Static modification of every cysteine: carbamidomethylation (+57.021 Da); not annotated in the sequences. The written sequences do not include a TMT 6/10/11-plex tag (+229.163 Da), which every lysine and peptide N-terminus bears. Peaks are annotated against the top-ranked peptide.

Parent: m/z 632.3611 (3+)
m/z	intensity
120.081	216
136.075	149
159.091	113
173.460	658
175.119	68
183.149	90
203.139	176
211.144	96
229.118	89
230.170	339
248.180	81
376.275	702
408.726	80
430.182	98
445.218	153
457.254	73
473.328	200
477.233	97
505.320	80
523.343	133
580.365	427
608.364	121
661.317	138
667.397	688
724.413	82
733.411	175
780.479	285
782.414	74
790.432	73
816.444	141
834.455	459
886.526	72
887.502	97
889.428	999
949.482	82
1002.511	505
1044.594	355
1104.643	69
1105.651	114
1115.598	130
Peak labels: y1+ +K at 376.28; y2+ +F at 523.34; y3+ +G at 580.37; y4+ +S at 667.40; y5+ +L at 780.48; b2+ +CS at 477.23; b4+ +PS at 661.32; b6+ +LD at 889.43; b7+ +L at 1002.51; b8+ +L at 1115.60; y8-NH3+ at 1104.64; LD internal at 229.12; Imm-F at 120.08; whole tag at 230.17
Candidate sequences:
- CSPSLDLLLSGFK 99%
Mods: only the fixed ones
Theoretical neutral mass: 1894.0640 Da
Mass error: -1.3 ppm
Matched intensity: 55%
Cleavages seen: 9 of 12
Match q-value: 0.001
Stretches of unproven order: C1-S2, P3-S4, L5-D6

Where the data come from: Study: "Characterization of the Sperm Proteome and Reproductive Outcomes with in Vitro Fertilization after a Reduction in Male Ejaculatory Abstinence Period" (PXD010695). Derived from Homo sapiens. Conditions of this sample: material: sperm from semen; clinical group: normal. For digestion, trypsin was used. How were the spectra acquired? On Orbitrap Fusion, using HCD.